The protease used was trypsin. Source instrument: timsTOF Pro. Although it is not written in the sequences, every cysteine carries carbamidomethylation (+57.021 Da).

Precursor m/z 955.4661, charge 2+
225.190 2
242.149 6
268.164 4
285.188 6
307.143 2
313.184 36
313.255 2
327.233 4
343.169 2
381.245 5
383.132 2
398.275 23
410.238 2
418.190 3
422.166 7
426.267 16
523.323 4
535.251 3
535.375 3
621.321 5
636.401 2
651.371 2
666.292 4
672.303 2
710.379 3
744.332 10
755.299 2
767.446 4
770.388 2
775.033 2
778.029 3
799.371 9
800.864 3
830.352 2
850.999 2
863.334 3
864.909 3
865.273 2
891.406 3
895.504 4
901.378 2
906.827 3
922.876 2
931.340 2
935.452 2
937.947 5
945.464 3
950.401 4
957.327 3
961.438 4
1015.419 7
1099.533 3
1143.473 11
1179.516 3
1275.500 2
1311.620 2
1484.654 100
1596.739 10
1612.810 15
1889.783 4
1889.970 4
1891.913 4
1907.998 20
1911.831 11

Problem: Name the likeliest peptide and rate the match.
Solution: AIGAIPLMQGEYMIDCK (99%)

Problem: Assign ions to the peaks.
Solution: 1484.654 is y12, 313.184 is b4, 398.275 is a5, 426.267 is b5, 1143.473 is y9, 799.371 is y13 2+, 422.166 is y3, 1015.419 is y8, 285.188 is a4, 242.149 is b3, 767.446 is b8, 895.504 is b9, 666.292 is y5, 523.323 is b6, 535.251 is y4, 636.401 is b7, 307.143 is y2

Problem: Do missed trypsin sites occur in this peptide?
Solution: Count: 0.

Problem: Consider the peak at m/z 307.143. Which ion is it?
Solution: You are looking at y2 at m/z 307.143, which corresponds to the last 2 residues (CK), charge 1+.